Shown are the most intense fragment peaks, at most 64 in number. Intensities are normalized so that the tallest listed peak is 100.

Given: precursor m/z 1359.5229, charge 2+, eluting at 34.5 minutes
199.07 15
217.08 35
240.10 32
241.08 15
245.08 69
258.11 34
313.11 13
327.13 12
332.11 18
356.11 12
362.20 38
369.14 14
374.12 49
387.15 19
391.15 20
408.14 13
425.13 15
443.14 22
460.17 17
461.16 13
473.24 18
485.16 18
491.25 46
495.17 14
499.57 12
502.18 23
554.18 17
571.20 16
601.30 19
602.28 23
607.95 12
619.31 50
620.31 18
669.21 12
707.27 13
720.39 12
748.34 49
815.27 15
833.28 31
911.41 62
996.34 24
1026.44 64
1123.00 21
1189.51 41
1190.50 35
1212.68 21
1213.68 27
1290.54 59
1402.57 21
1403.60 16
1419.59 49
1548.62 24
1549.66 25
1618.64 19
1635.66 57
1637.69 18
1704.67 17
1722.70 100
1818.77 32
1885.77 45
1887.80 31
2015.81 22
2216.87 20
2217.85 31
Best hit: DEEQSDEYSSEETYDYEQENTK
Estimated confidence: 99%
Close rivals: none close
PTMs: none; Monoisotopic mass: 2717.0260 Da; Bonds covered: 16 of 21; Observed mass: 2717.031 Da
What each peak is:
a2 217.08
int(EQ-H2O) 240.10
b2 245.08
int(EQ) 258.11
int(SDE) 332.11
b3-H2O 356.11
y3 362.20
int(EEQ-H2O) 369.14
b3 374.12
int(EEQ) 387.15
int(EQSD) 460.17
y4-H2O 473.24
y4 491.25
int(SDEY) 495.17
b4 502.18
b5-H2O 571.20
y5-H2O 601.30
y5-NH3 602.28
y5 619.31
y6 748.34
b7-H2O 815.27
b7 833.28
y7 911.41
b8 996.34
y8 1026.44
y9 1189.51
y10 1290.54
y11-NH3 1402.57
y11 1419.59
y12 1548.62
y13-NH3 1618.64
y13 1635.66
y14-H2O 1704.67
y14 1722.70
y15 1885.77
y18 2216.87

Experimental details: Enzymatic digestion was performed using trypsin. Note that fragmentation was by HCD.